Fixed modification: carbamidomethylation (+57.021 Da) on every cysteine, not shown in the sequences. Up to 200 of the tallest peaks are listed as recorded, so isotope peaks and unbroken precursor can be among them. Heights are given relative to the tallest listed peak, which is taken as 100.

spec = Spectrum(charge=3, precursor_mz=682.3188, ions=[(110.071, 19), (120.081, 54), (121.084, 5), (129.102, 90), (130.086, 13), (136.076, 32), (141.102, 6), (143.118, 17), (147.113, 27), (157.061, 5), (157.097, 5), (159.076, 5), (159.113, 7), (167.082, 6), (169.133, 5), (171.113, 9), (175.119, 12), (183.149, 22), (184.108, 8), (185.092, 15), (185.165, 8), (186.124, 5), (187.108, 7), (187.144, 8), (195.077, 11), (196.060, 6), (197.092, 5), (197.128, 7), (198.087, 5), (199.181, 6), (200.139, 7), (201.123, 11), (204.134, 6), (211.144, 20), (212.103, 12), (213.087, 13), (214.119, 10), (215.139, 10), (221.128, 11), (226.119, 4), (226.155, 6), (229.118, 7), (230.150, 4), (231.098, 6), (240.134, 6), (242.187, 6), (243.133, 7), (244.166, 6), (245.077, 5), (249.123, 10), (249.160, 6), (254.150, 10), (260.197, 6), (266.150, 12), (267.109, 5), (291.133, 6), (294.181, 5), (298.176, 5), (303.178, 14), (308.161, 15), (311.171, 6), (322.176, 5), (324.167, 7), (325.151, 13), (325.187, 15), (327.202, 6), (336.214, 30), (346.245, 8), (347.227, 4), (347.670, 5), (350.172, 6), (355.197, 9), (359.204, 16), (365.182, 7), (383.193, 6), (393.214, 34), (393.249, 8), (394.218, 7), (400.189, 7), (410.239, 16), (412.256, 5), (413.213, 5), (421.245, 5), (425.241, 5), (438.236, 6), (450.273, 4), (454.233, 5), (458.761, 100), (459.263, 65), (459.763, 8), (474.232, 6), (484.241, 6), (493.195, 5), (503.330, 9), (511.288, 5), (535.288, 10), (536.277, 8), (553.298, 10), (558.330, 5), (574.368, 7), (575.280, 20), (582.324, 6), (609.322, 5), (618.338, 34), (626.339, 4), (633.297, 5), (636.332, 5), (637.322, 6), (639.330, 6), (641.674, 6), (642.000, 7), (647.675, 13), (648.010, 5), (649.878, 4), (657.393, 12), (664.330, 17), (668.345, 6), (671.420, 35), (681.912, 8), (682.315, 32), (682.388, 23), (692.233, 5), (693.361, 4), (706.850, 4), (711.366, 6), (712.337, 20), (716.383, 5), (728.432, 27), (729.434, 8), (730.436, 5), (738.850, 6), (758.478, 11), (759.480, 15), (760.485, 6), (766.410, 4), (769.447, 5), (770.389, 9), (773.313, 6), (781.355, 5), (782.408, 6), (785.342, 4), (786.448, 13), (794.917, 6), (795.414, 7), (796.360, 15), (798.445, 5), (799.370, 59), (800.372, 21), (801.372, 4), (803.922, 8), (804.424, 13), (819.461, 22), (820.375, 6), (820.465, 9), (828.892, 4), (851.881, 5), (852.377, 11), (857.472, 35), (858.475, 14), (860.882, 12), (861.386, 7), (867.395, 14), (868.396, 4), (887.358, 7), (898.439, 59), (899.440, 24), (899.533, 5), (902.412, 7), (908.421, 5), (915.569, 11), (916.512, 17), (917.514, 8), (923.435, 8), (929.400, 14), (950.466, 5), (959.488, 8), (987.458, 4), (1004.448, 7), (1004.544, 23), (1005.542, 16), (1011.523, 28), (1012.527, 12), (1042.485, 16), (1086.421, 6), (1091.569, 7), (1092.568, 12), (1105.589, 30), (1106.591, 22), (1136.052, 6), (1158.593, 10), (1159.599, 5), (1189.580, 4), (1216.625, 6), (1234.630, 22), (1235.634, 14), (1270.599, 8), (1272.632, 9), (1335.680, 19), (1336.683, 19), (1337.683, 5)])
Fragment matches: 110.071 (Imm-H) | 120.081 (Imm-F) | 121.084 (Imm-F isotope) | 175.119 (y1) | 184.108 (a2) | 195.077 (b2-NH3) | 212.103 (b2) | 308.161 (b3-NH3) | 324.167 (int VSH) | 325.187 (b3) | 347.670 (y6-H2O 2+) | 359.204 (y3) | 400.189 (y7 2+) | 454.233 (b4) | 474.232 (y4) | 575.280 (y5) | 682.315 (parent 3+) | 706.850 (y13-CH4SO 2+) | 712.337 (y6) | 738.850 (y13 2+) | 773.313 (b7) | 781.355 (y7-H2O) | 796.360 (y14 2+) | 799.370 (y7) | 800.372 (y7 isotope) | 801.372 (y7 2nd isotope) | 828.892 (y15-CH4SO 2+) | 851.881 (y15-H2O 2+) | 852.377 (y15-NH3 2+) | 860.882 (y15 2+) | 861.386 (y15 2+ isotope) | 887.358 (b8) | 898.439 (y8) | 899.440 (y8 isotope) | 908.421 (y16-H2O 2+) | 1011.523 (y9) | 1012.527 (y9 isotope) | 1158.593 (y10) | 1159.599 (y10 isotope) | 1272.632 (y11)
Sequence: NPIEDGM(ox)NFIVSHTDSPR (0.99)
PTMs: oxidation on M7
Chemical formula: C86H133N25O31S
Theoretical neutral mass: 2043.9320 Da
Precursor mass error: +1.3 ppm
Matched intensity: 25%
Observed mass: 2043.935 Da
Residues the ladder does not order: N1-P2, G6-M7, S16-P17

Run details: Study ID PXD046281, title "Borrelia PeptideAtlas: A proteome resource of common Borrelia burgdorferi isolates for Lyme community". Origin (species): Borreliella burgdorferi. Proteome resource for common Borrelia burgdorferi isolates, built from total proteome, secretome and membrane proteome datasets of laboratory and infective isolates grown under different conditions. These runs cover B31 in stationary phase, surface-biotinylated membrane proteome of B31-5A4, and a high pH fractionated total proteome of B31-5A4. Sample details: run type: fraction series; strain: B31-5A4; extract: total proteome, high pH reversed-phase fractionation; fraction: fraction 7.